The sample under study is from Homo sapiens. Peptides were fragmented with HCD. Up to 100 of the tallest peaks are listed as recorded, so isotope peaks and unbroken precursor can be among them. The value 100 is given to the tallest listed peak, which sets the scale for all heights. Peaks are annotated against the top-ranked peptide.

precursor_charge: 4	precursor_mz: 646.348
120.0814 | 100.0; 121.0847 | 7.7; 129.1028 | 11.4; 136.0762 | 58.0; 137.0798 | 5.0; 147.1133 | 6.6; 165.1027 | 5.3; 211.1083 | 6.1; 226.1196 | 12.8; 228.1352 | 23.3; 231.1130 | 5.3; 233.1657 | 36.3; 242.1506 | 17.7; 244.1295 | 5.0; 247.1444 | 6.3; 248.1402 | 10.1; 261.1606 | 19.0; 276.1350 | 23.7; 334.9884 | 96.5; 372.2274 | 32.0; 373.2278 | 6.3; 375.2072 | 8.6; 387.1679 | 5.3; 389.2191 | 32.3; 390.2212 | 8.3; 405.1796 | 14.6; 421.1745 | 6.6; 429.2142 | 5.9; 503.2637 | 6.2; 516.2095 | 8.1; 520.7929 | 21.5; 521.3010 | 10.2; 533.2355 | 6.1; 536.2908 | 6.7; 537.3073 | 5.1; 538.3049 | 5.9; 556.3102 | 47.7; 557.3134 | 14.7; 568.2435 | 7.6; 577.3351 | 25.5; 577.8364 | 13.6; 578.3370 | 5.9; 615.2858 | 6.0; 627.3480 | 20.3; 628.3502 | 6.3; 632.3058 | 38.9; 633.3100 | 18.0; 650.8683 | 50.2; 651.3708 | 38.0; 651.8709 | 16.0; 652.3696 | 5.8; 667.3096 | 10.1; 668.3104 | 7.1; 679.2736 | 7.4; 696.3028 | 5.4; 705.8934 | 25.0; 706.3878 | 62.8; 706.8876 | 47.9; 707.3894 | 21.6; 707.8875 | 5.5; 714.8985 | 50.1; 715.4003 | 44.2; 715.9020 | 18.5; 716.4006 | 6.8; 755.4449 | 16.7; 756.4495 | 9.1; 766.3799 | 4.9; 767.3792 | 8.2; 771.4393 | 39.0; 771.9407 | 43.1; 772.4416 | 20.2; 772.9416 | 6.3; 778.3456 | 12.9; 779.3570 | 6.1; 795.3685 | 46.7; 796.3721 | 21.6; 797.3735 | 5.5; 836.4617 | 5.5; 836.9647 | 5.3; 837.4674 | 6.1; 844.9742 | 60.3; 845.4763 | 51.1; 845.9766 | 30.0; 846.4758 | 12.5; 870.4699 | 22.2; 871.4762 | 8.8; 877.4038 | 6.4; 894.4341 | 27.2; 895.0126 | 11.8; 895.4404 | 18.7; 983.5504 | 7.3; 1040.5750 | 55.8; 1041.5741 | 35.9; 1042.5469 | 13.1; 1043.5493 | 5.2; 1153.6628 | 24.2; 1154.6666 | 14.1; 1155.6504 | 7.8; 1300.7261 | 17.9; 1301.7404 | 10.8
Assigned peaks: y1 147.1133, y3 372.2274, y5 556.3102, y6 627.3480, y7 755.4449, y8 870.4699, y9 983.5504, y10 1040.5750, y10++ 520.7929, y11 1153.6628, y11++ 577.3351, y12 1300.7261, y12++ 650.8683, y13++ 714.8985, y14++ 771.4393, y15++ 844.9742, b2 228.1352, b3 375.2072, b4 503.2637, b5 632.3058, b6 795.3685, b7 894.4341, y1-H2O 129.1028, y5-H2O 538.3049, y13-H2O++ 705.8934, y13-NH3++ 706.3878, y15-NH3++ 836.4617, b2-NH3 211.1083, b6-NH3 778.3456, b7-NH3 877.4038, a6 767.3792, int(PQ) 226.1196, int(FL-CO) 233.1657, int(LQ) 242.1506, int(DK) 244.1295, int(VF) 247.1444, int(QF-CO) 248.1402, int(FL) 261.1606, int(QF) 276.1350, int(FQE-H2O) 387.1679, int(FLQ) 389.2191, int(FQE) 405.1796, int(QEY) 421.1745, int(QFQE) 533.2355, int(FLQF) 536.2908, int(FQEY) 568.2435, imm. F 120.0814, imm. Y 136.0762, imm. F M+1 121.0847, imm. Y M+1 137.0798, y3 M+1 373.2278, int(FLQ) M+1 390.2212, y5 M+1 557.3134, y11++ M+1 577.8364, y11++ M+2 578.3370, y6 M+1 628.3502, b5 M+1 633.3100, y12++ M+1 651.3708, y12++ M+2 651.8709, y12++ M+3 652.3696, y13-NH3++ M+1 706.8876, y13-NH3++ M+2 707.3894, y13-NH3++ M+3 707.8875, y13++ M+1 715.4003, y13++ M+2 715.9020, y13++ M+3 716.4006, y7 M+1 756.4495, y14++ M+1 771.9407, y14++ M+2 772.4416, y14++ M+3 772.9416, b6 M+1 796.3721, b6 M+2 797.3735, y15-NH3++ M+1 836.9647, y15-NH3++ M+2 837.4674, y15++ M+1 845.4763, y15++ M+2 845.9766, y15++ M+3 846.4758, y8 M+1 871.4762, b7 M+1 895.4404, y10 M+1 1041.5741, y11 M+1 1154.6666, y12 M+1 1301.7404
Best hit: VQFQEYVFLQFLGLDKAPSPQK, probability 99%
Theoretical neutral mass: 2581.3581 Da | Bonds covered: 18 of 21 | Protein match: Growth/differentiation factor 3 (GDF3, Q9NR23) | Protein positions: 22-43 | Species: Homo sapiens | Order not shown by the fragments: V1-Q2, P18-S19, P20-Q21